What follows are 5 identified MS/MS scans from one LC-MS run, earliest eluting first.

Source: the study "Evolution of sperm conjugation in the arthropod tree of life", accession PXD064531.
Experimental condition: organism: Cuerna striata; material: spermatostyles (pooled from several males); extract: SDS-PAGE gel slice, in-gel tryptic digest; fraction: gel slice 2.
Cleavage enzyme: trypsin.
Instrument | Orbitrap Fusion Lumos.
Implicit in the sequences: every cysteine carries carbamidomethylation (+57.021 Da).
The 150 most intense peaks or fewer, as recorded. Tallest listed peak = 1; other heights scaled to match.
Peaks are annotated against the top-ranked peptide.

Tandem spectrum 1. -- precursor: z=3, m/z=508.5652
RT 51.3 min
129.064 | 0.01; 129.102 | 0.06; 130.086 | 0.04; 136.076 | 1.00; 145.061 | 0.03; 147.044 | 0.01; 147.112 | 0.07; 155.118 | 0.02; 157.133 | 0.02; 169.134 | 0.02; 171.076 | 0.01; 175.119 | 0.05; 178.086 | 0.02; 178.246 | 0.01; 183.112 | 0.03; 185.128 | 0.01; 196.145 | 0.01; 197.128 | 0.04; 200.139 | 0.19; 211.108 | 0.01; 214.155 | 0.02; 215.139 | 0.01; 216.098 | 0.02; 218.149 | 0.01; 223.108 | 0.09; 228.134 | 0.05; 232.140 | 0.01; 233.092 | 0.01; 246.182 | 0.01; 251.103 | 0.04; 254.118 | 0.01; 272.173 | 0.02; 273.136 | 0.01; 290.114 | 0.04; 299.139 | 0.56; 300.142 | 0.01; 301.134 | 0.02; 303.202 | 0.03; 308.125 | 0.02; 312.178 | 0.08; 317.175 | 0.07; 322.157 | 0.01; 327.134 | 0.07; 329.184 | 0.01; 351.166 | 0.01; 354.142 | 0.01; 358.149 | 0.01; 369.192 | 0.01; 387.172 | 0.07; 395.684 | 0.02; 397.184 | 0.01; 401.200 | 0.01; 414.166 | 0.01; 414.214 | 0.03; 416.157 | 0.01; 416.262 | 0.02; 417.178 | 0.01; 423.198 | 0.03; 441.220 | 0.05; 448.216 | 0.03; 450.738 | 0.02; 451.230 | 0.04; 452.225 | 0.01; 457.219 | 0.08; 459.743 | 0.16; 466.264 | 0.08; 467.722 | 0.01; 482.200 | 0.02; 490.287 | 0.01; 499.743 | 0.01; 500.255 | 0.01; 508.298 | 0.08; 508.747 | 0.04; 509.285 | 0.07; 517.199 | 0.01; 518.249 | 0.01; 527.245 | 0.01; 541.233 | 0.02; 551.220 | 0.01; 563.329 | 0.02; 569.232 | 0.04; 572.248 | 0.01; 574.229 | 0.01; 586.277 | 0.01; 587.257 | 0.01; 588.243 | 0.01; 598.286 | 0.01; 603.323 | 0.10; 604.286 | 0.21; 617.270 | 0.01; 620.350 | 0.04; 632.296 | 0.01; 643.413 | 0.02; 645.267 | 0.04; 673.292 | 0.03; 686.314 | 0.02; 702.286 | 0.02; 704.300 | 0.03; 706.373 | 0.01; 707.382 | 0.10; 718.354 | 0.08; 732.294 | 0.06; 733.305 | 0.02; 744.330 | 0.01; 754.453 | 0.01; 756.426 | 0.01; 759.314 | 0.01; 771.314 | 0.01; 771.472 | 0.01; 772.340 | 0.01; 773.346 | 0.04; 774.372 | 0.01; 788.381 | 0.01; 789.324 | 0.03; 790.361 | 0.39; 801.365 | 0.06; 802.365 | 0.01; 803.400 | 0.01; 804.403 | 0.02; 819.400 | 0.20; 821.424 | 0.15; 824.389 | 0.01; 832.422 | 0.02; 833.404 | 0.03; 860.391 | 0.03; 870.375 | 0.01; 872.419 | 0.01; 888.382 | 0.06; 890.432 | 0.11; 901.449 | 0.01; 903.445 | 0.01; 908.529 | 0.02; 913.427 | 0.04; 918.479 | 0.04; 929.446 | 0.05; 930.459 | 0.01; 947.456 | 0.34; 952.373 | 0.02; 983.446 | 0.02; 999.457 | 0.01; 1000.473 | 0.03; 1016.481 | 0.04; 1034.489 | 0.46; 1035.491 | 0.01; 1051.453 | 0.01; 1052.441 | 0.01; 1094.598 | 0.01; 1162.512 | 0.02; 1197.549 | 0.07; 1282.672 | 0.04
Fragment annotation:
147.112,y1+ +K
246.182,y2+ +V
303.202,y3+ +G
466.264,y4+ +Y
603.323,y5+ +H
718.354,y6+ +D
819.400,y7+ +T
890.432,y8+ +A
947.456,y9+ +G
1034.489,y10+ +S
1197.549,y11+ +Y
327.134,b2+ +YY
129.102,y1-H2O+
130.086,y1-NH3+
351.166,y6-NH3++
401.200,y7-H2O++
872.419,y8-H2O+
929.446,y9-H2O+
1016.481,y10-H2O+
299.139,a2+
129.064,internal-GA
145.061,internal-SG
216.098,internal-SGA
223.108,internal-YS-CO
233.092,internal-YS-H2O
251.103,internal-YS
290.114,internal-YSG-H2O
308.125,internal-YSG
354.142,internal-TDH
358.149,internal-HYG
414.166,internal-YYS
416.157,internal-DHY
457.219,internal-HYGV
517.199,internal-TDHY
136.076,immonium Y
300.142,a2+ isotope
1035.491,y10+ isotope
Best match: YYYSGATDHYGVK
Match probability: 99%
Molecular formula: C71H94N16O22
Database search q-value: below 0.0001
Another precursor seems to contribute: VPNSGFIAGR [z=2] - y1+ 175.119, b2+ 197.128, y2+ 232.140, y4+ 416.262, y5+ 563.329, y6+ 620.350, y7+ 707.382, y8+ 821.424, y9+ 918.479

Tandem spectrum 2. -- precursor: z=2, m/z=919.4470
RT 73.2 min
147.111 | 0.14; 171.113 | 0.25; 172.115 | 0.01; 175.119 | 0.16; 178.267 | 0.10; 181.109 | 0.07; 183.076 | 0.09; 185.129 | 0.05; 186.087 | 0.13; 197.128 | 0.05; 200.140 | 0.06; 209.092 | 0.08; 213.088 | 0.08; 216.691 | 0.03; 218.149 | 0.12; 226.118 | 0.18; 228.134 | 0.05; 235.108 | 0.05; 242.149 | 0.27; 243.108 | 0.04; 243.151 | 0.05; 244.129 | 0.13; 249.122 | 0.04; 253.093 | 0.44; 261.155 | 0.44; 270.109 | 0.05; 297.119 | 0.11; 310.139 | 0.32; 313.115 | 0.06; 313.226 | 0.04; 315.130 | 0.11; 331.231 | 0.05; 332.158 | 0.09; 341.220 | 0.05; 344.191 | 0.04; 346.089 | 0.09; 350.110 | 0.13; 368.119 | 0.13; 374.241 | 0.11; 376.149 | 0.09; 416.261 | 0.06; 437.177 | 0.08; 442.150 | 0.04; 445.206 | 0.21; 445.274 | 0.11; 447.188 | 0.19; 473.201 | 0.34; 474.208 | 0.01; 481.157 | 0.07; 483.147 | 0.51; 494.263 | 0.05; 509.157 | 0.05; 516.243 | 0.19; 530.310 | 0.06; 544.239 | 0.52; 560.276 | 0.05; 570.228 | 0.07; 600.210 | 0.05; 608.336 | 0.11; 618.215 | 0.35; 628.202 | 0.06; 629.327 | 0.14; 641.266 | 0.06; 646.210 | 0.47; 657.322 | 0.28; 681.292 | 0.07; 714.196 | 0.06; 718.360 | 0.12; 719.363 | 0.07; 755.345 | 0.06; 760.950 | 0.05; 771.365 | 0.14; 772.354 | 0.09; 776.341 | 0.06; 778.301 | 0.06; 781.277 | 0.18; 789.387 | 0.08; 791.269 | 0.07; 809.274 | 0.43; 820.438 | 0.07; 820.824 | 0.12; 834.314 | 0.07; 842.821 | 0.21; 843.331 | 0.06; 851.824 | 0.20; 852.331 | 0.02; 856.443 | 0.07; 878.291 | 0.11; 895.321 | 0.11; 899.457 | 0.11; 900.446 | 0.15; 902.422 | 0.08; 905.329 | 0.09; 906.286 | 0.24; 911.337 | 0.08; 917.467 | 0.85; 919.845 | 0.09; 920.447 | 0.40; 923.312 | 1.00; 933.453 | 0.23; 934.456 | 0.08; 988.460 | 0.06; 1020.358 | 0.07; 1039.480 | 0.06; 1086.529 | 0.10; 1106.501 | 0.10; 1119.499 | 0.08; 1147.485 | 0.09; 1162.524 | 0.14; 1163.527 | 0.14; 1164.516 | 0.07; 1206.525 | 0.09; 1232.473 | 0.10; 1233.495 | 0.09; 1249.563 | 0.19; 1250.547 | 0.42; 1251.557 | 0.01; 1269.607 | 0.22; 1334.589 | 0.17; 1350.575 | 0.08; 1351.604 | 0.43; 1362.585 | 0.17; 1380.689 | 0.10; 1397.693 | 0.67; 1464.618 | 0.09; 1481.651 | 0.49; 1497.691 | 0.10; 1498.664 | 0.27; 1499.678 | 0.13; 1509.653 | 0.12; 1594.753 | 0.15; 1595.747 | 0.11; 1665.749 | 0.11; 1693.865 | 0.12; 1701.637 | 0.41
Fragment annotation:
175.119,y1+ +R
416.261,y4+ +AAV
530.310,y5+ +N
718.360,y7+ +GM
933.453,y9+ +SQ
1162.524,y12+ +GGD
1249.563,y13+ +S
1497.691,y15+ +FT
171.113,b2+ +GI
242.149,b3+ +A
341.220,b4+ +V
313.226,a4+
172.115,b2+ isotope
243.151,b3+ isotope
719.363,y7+ isotope
934.456,y9+ isotope
1163.527,y12+ isotope
Best match: GIAVFTSGGDSQGMNAAVR
Match probability: 90%
Molecular formula: C76H124N24O27S
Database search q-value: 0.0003

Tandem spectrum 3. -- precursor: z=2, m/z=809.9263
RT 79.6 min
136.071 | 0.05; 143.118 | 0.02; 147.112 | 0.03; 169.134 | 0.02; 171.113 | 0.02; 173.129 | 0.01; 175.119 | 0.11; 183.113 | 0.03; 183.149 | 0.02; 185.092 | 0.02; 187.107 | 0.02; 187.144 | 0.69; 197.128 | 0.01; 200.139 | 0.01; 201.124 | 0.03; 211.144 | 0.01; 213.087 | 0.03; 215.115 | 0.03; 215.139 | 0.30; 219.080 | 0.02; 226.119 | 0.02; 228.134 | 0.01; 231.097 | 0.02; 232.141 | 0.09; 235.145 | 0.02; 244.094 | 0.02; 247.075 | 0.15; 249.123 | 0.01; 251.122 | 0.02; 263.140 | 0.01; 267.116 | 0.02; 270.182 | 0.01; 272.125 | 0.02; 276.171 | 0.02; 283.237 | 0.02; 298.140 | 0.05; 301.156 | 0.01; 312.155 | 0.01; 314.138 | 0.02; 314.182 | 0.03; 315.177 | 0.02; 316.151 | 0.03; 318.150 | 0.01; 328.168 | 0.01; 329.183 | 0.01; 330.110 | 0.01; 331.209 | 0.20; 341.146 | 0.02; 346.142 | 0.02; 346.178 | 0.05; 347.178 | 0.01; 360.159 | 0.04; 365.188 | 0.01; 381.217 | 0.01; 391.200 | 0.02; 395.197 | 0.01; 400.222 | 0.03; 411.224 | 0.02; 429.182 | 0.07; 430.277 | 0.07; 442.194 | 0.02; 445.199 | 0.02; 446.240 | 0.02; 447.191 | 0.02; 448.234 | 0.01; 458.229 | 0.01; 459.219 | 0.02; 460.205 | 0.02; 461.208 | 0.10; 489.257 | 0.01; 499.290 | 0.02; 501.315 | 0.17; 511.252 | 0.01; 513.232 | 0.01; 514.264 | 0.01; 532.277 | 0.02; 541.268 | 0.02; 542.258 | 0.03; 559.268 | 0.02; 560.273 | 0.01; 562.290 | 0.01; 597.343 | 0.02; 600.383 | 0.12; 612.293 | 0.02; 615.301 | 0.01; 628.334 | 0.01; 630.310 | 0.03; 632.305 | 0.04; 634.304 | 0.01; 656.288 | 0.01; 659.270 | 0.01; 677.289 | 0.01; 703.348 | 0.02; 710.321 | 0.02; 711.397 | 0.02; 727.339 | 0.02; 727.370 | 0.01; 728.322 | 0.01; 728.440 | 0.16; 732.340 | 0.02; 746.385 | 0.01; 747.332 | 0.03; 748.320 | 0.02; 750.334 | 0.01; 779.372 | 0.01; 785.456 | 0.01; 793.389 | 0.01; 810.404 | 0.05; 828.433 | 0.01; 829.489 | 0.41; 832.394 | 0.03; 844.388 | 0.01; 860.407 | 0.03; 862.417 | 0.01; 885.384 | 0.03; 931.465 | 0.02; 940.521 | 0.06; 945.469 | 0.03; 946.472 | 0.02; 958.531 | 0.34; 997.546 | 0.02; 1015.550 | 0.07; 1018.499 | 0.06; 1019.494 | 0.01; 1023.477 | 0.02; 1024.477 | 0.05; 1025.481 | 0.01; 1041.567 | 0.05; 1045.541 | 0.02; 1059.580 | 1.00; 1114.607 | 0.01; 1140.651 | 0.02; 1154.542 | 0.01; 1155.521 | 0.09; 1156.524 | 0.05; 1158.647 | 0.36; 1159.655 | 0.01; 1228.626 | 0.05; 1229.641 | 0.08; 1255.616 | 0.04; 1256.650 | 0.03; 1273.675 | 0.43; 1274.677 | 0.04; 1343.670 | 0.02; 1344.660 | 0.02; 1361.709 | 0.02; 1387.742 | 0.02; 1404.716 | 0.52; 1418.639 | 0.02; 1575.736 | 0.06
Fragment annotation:
175.119,y1+ +R
232.141,y2+ +G
331.209,y3+ +V
430.277,y4+ +V
501.315,y5+ +A
600.383,y6+ +V
728.440,y7+ +Q
829.489,y8+ +T
958.531,y9+ +E
1059.580,y10+ +T
1158.647,y11+ +V
1273.675,y12+ +D
1404.716,y13+ +M
215.139,b2+ +TI
346.178,b3+ +M
461.208,b4+ +D
215.115,y2-NH3+
314.182,y3-NH3+
940.521,y9-H2O+
1041.567,y10-H2O+
1256.650,y12-NH3+
628.334,y12-H2O++
197.128,b2-H2O+
328.168,b3-H2O+
187.144,a2+
143.118,internal-VA-CO
171.113,internal-VA
173.129,internal-VT-CO
183.113,internal-VT-H2O
200.139,internal-QV-CO
201.124,internal-VT
213.087,internal-TE-H2O
219.080,internal-MD-CO
228.134,internal-QV
231.097,internal-TE
247.075,internal-MD
270.182,internal-VAV
298.140,internal-DVT-H2O
316.151,internal-DVT
329.183,internal-TQV
346.142,internal-MDV
360.159,internal-IMD
400.222,internal-TQVA
447.191,internal-MDVT
460.205,internal-TETQ
347.178,b3+ isotope
1159.655,y11+ isotope
1274.677,y12+ isotope
Best match: TIMDVTETQVAVVGR
Match probability: 99%
Molecular formula: C68H119N19O24S
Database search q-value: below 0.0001

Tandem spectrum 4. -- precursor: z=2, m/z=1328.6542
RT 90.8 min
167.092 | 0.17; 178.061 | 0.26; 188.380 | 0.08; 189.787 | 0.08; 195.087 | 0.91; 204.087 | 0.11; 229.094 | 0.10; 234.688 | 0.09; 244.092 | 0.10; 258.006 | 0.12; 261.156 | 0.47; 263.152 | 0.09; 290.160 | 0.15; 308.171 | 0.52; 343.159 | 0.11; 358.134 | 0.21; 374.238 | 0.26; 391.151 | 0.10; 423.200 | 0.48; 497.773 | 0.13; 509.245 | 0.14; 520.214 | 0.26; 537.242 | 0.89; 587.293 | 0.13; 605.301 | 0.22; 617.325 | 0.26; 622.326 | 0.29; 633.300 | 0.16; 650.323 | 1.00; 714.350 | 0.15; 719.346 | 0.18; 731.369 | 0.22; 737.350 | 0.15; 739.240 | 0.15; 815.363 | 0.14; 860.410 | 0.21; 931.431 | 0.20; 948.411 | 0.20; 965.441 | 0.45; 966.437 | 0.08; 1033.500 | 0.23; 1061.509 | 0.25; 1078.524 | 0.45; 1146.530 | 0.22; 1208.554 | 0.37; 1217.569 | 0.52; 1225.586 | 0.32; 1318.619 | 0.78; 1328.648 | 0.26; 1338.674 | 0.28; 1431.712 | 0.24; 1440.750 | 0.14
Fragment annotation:
261.156,y2+ +NK
374.238,y3+ +L
617.325,y5+ +NE
731.369,y6+ +N
860.410,y7+ +E
931.431,y8+ +A
1146.530,y10+ +TN
1217.569,y11+ +A
1318.619,y12+ +T
1431.712,y13+ +L
195.087,b2+ +GH
308.171,b3+ +L
423.200,b4+ +D
537.242,b5+ +N
650.323,b6+ +I
737.350,b7+ +S
965.441,b9+ +NN
1078.524,b10+ +L
1225.586,b11+ +F
1338.674,b12+ +L
714.350,y6-NH3+
290.160,b3-H2O+
520.214,b5-NH3+
633.300,b6-NH3+
719.346,b7-H2O+
948.411,b9-NH3+
1061.509,b10-NH3+
1208.554,b11-NH3+
167.092,a2+
509.245,a5+
622.326,a6+
1328.648,precursor++
229.094,internal-NN
244.092,internal-EN
343.159,internal-LDN
358.134,internal-ENN
966.437,b9+ isotope
Best match: GHLDNISNNLFLTATNAENNELNK
Match probability: 99%
Molecular formula: C112H178N34O41
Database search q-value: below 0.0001

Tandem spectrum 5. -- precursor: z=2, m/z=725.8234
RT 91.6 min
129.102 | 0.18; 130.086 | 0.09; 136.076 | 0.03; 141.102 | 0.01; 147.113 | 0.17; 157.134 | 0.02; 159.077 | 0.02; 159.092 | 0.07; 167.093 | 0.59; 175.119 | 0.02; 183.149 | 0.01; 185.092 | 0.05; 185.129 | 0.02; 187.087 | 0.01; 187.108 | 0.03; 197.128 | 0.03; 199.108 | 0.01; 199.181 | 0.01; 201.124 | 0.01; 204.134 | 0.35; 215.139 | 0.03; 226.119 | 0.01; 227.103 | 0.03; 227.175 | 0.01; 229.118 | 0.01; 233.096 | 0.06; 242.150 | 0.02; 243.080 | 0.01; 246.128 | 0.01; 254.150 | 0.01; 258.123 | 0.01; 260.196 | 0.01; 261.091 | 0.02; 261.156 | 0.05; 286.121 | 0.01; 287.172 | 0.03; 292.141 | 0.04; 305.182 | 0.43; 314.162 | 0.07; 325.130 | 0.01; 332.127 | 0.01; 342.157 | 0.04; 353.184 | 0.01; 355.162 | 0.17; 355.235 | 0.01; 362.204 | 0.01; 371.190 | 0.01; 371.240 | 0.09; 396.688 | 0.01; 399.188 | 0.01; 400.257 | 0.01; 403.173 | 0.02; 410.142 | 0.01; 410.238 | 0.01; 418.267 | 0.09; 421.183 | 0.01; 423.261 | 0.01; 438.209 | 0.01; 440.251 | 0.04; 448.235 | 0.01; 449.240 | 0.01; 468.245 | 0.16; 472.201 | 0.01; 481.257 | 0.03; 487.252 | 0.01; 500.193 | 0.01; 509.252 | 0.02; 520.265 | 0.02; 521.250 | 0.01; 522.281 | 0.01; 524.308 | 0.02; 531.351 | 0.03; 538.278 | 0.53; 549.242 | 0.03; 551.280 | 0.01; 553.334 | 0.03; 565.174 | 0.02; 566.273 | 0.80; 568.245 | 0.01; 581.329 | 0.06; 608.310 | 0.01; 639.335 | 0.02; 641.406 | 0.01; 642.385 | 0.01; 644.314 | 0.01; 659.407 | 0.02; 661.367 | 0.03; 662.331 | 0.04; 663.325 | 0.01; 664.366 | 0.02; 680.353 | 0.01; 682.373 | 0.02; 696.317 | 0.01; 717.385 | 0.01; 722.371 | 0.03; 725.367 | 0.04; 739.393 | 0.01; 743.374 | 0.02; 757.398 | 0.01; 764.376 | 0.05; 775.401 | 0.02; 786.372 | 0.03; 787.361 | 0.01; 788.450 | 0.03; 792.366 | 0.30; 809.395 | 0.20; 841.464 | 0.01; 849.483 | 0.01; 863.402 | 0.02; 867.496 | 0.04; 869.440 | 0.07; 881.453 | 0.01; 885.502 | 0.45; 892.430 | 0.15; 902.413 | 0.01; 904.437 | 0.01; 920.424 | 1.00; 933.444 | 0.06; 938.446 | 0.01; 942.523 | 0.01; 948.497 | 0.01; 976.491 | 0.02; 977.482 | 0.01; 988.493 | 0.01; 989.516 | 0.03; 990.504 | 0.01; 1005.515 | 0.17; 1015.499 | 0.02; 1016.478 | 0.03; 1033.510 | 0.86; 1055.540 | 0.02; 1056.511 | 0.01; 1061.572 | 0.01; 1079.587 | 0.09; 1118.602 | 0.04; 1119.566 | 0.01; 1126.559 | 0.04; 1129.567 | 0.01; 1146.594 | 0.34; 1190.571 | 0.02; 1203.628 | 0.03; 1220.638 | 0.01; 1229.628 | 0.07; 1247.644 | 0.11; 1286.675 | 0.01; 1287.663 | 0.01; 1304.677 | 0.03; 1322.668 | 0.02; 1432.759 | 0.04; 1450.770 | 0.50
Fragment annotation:
147.113,y1+ +K
260.196,y2+ +I
423.261,y3+ +Y
524.308,y4+ +T
639.335,y5+ +D
786.372,y6+ +M[+15.9949]
933.444,y7+ +F
261.091,b2+ +EM
332.127,b3+ +A
129.102,y1-H2O+
130.086,y1-NH3+
722.371,y6-CH4SO+
869.440,y7-CH4SO+
1126.559,y9-CH4SO+
243.080,b2-H2O+
500.193,b4-H2O+
233.096,a2+
136.076,immonium Y
159.092,immonium W
Best match: EMAWFM[+15.9949]DTYIK
Match probability: 90%
Molecular formula: C67H95N13O19S2
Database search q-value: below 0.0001